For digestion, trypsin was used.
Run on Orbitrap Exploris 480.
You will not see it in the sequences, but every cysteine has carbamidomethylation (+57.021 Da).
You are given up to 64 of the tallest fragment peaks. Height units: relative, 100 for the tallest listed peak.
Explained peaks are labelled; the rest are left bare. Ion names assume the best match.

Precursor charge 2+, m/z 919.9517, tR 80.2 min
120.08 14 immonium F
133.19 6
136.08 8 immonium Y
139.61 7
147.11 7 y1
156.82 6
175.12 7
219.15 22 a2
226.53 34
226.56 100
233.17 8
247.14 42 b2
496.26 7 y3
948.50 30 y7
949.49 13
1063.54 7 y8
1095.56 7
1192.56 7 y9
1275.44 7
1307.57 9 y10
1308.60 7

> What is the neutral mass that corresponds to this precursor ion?
1837.889 Da, found by subtracting 1.00728 from the m/z and multiplying the difference by 2.

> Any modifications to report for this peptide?
No.

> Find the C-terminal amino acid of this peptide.
Lysine [K].

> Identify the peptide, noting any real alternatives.
VFLTADEDPNQLWYK (confident, 99%)